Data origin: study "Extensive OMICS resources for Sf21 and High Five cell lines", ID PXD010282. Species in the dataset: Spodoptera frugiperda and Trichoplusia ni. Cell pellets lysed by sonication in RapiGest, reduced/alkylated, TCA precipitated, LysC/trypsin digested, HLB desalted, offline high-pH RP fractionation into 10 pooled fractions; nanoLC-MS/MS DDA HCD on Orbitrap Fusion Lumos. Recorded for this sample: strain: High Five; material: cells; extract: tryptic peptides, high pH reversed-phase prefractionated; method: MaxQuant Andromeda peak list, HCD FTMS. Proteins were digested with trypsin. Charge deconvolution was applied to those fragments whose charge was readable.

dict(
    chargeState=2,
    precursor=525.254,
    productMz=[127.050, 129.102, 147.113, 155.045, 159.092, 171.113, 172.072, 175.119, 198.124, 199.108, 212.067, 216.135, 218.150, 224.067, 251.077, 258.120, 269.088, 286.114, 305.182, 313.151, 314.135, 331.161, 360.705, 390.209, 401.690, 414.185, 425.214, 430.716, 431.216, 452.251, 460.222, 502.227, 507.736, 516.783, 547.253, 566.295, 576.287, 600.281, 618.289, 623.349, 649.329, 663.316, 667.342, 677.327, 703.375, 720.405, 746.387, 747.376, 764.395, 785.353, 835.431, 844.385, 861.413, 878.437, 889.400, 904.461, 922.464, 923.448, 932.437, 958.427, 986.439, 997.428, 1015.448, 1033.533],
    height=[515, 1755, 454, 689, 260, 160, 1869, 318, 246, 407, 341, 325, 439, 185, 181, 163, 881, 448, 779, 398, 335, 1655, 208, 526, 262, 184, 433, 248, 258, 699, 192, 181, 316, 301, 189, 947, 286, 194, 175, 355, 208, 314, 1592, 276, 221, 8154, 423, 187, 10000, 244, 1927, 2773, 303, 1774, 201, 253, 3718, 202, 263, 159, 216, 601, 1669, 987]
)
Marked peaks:
m/z 147.113: y1 +K
m/z 218.150: y2 +A
m/z 305.182: y3 +S
m/z 452.251: y4 +F
m/z 566.295: y5 +N
m/z 667.342: y6 +T
m/z 764.395: y7 +P
m/z 878.437: y8 +N
m/z 172.072: b2 +GN
m/z 286.114: b3 +N
m/z 129.102: y1-H2O
m/z 649.329: y6-H2O
m/z 746.387: y7-H2O
m/z 861.413: y8-NH3
m/z 430.716: y8-H2O++
m/z 155.045: b2-NH3
m/z 269.088: b3-NH3
m/z 258.120: a3
m/z 171.113: internal PT-CO
m/z 199.108: internal PT
m/z 313.151: internal NPT
m/z 460.222: internal PTNF
m/z 547.253: internal PTNFS
m/z 618.289: internal PTNFSA
m/z 431.216: y8-H2O++ iso1
Interpretation: GNNPTNFSAK (prob. 0.99)
Modifications: none
Chemical formula: C44H68N14O16
Explained intensity: 46%
Cleavages seen: 8 of 9
Source protein: Ribosome biogenesis regulatory protein (LOC113492118, A0A7E5VAD0)
Protein positions: 325-334
Precursor neutral mass: 1048.493 Da